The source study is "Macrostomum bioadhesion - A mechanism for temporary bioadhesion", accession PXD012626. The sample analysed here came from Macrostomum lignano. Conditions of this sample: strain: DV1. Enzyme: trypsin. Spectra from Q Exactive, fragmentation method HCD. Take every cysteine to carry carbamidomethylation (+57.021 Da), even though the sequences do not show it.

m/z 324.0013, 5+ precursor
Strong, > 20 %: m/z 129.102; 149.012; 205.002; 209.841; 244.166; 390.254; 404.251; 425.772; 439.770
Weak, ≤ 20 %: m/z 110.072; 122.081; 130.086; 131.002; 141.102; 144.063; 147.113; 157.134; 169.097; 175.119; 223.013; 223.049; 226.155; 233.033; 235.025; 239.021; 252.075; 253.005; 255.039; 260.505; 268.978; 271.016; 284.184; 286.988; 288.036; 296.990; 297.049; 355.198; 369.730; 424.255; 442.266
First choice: TRKPRPAAPAKPTPK
Conf.: 90%
PTMs: none | Chemical formula: C72H126N24O18 | Monoisotopic mass: 1614.9682 Da | Matched intensity: 38% | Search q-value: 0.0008 | Measured neutral mass: 1614.970 Da | Residues whose order the peaks leave open: T1-A7, P9-K11, P12-T13
Ions assigned: 147.11 -> y1 +K, 244.17 -> y2 +P, 442.27 -> y4 +PT, 369.73 -> y7 2+ +PAK, 404.25 -> b7 2+, 439.77 -> b8 2+ +A, 129.10 -> y1-H2O, 130.09 -> y1-NH3, 226.16 -> y2-H2O, 424.26 -> y4-H2O